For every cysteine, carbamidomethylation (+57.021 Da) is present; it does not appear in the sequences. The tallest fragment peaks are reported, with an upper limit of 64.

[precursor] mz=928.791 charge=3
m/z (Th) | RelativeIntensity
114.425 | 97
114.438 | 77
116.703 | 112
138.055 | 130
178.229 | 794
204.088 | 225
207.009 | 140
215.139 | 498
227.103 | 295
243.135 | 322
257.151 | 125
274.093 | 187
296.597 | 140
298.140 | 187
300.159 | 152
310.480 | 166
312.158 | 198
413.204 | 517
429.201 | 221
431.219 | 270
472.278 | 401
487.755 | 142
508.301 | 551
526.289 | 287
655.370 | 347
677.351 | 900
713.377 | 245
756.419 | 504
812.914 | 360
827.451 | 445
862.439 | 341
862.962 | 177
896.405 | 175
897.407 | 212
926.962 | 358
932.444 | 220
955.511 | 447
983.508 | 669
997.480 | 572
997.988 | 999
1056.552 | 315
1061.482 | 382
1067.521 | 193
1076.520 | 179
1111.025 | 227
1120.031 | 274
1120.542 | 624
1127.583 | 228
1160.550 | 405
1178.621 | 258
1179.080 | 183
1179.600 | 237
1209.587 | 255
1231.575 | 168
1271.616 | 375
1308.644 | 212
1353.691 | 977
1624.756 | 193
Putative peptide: LEGEDQFLEVAEAPEATQATFPVHR [high]
Mods: none
Theoretical neutral mass: 2783.3402 Da
Explained intensity: 51%
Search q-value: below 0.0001
Residues whose order the peaks leave open: L1-E2, D5-F7, E12-A13, P14-E15, P22-R25
Ion assignments:
mz,ion
508.301,y4
655.370,y5
756.419,y6
827.451,y7
955.511,y8
1056.552,y9
1127.583,y10
1353.691,y12
677.351,y12^2
812.914,y15^2
862.439,y16^2
926.962,y17^2
983.508,y18^2
1271.616,y23^2
243.135,b2
300.159,b3
429.201,b4
932.444,b8
1061.482,b9
1160.550,b10
1231.575,b11
215.139,a2
227.103,internal-PE
298.140,internal-EAP

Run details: Digested with trypsin. Instrument and fragmentation method: Orbitrap Fusion Lumos, HCD.